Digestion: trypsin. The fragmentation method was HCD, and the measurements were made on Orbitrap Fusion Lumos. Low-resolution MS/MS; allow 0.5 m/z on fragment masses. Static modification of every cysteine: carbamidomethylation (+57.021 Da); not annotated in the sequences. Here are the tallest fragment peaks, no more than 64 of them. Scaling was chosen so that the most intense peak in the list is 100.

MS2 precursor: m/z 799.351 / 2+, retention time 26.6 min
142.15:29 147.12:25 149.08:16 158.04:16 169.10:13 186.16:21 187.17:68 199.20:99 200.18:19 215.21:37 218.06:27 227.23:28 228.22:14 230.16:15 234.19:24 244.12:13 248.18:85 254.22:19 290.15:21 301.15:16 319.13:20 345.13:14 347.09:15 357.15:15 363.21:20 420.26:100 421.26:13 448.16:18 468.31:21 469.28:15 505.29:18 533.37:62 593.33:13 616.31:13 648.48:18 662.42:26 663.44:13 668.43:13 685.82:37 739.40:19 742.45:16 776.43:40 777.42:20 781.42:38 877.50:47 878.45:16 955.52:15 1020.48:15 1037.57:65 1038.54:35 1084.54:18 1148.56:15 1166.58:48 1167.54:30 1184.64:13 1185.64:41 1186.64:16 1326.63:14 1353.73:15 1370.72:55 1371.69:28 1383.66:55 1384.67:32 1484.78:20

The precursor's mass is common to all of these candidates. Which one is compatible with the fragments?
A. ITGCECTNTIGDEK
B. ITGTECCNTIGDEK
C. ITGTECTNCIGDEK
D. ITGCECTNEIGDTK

D, that is, ITGCECTNEIGDTK.

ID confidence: confident
Interpreted peaks:
y4 420.26
y2 248.18
a2 187.17
y9 1037.57
y5 533.37
y12 1383.66
y10 1166.58
y8 877.50
y7 776.43
b2 215.21
y9 iso1 1038.54
y12 iso1 1384.67
y10 iso1 1167.54
y6 662.42
y1 147.12
y3 363.21
y7 iso1 777.42
y13 1484.78
b3-H2O 254.22
y8 iso1 878.45
y10-H2O 1148.56
y2-H2O 230.16
y9-NH3 1020.48
y11 1326.63
a3 244.12
y4 iso1 421.26
y6 iso1 663.44